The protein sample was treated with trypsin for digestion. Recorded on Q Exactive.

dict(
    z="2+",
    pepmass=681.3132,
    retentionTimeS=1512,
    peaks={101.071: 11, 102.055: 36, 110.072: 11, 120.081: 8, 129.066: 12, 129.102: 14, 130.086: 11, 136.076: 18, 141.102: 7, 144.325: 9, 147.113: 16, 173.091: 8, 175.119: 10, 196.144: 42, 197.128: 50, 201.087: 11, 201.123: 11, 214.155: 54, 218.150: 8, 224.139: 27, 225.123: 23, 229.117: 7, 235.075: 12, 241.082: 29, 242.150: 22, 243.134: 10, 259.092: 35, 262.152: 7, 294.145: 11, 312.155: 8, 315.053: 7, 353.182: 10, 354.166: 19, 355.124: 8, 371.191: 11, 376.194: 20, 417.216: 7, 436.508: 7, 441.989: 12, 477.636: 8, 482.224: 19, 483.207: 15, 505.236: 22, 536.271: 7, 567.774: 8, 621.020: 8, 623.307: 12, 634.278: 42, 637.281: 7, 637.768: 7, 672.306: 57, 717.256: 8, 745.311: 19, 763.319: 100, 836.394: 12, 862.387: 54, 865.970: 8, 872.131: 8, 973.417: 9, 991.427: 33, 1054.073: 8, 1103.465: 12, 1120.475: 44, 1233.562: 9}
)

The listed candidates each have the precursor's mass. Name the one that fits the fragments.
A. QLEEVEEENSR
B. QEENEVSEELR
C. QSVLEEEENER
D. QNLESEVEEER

A = QLEEVEEENSR. Matched ions (b and y): 12 for A, 2 for B, 2 for C and 2 for D.

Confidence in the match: 99%
Fragment ions: a1 (101.071); immonium E (102.055); y1 (175.119); internal EV-CO (201.123); a2 (214.155); b2-H2O (224.139); b2-NH3 (225.123); internal EV (229.117); internal EE-H2O (241.082); b2 (242.150); internal LE (243.134); internal EE (259.092); y2 (262.152); b3-H2O (353.182); b3-NH3 (354.166); b3 (371.191); y3 (376.194); b4-H2O (482.224); b4-NH3 (483.207); y4 (505.236); y5 (634.278); precursor-H2O++ (672.306); y6-H2O (745.311); y6 (763.319); y7 (862.387); y8-H2O (973.417); y8 (991.427); y9 (1120.475); y10 (1233.562)